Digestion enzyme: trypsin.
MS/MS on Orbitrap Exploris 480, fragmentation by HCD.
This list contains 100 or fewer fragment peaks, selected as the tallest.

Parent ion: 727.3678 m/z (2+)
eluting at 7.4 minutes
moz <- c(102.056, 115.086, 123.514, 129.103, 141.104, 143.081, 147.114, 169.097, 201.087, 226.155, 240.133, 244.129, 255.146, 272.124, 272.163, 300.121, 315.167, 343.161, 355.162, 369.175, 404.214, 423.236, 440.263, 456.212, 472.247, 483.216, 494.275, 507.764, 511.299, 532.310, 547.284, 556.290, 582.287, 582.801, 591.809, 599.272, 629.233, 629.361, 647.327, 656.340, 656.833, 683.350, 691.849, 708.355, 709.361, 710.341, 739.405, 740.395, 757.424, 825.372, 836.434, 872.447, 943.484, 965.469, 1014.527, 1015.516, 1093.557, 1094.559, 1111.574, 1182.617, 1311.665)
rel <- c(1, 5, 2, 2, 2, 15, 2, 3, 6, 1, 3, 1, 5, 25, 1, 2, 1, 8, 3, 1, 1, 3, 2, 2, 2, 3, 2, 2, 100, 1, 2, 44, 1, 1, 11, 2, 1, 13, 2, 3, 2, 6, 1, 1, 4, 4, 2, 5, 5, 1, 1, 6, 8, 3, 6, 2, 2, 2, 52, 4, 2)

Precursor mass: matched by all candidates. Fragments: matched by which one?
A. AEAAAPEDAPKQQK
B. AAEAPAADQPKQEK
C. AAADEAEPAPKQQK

B.

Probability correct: 0.99
Assigned peaks: 147.114 (y1) | 404.214 (y3) | 532.310 (y4) | 629.361 (y5) | 757.424 (y6) | 872.447 (y7) | 943.484 (y8) | 472.247 (y8++) | 1014.527 (y9) | 507.764 (y9++) | 1111.574 (y10) | 556.290 (y10++) | 1182.617 (y11) | 591.809 (y11++) | 1311.665 (y12) | 691.849 (y13++) | 143.081 (b2) | 272.124 (b3) | 343.161 (b4) | 582.287 (b7) | 825.372 (b9) | 129.103 (y1-H2O) | 739.405 (y6-H2O) | 740.395 (y6-NH3) | 1093.557 (y10-H2O) | 547.284 (y10-H2O++) | 582.801 (y11-H2O++) | 647.327 (y12-H2O++) | 115.086 (a2) | 244.129 (a3) | 315.167 (a4) | 141.104 (int(AP-CO)) | 169.097 (int(AP)) | 201.087 (int(AE)) | 226.155 (int(PK)) | 240.133 (int(APA)) | 355.162 (int(PAAD)) | 369.175 (int(AEAP)) | 102.056 (imm. E) | 1094.559 (y10-H2O M+1)